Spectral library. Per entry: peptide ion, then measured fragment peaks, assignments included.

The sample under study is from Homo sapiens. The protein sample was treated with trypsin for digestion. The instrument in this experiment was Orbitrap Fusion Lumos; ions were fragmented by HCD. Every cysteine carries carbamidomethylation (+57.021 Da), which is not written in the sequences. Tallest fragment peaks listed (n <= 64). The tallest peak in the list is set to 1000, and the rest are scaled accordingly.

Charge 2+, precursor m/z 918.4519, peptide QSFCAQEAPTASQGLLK
120.080; 80 <imm. F>
129.102; 22 <y1-H2O>
133.043; 64 <imm. C(cam)>
147.112; 40 <y1>
165.102; 24
178.284; 86
188.102; 26 <a2>
198.087; 39 <b2-H2O>
216.097; 82 <b2>
232.075; 26 <internal-CA>
258.108; 48 <internal-QE>
260.197; 64 <y2>
288.133; 25
308.106; 48 <internal-FC>
329.145; 74 <internal-AQE>
345.155; 86 <b3-H2O>
346.139; 45 <b3-NH3>
360.133; 90 <internal-CAQ>
363.166; 146 <b3>
379.142; 23 <internal-FCA>
415.161; 125
428.285; 24
430.302; 92 <y4>
477.192; 27
478.176; 51
486.198; 126
489.176; 35 <internal-CAQE>
505.186; 44 <b4-H2O>
506.170; 96 <b4-NH3>
523.196; 34 <b4>
558.360; 46 <y5>
576.223; 65 <b5-H2O>
577.208; 69 <b5-NH3>
594.233; 59 <b5>
627.344; 24
645.392; 139 <y6>
655.341; 34
704.281; 41 <b6-H2O>
705.266; 51 <b6-NH3>
716.429; 84 <y7>
722.292; 27 <b6>
768.423; 59
816.296; 31
817.474; 38 <y8>
833.323; 75 <b7-H2O>
834.309; 113 <b7-NH3>
851.334; 29 <b7>
896.521; 23 <y9-H2O>
900.929; 25
904.362; 68 <b8-H2O>
905.353; 35 <b8-NH3>
909.445; 292 <precursor-H2O^2>
914.530; 1000 <y9>
922.370; 49 <b8>
985.567; 530 <y10>
1096.596; 51 <y11-H2O>
1114.609; 355 <y11>
1224.649; 27 <y12-H2O>
1225.643; 138 <y12-NH3>
1242.667; 200 <y12>
1278.665; 29
1313.704; 244 <y13>
1473.733; 135 <y14>
1620.803; 49 <y15>
P(correct): 99%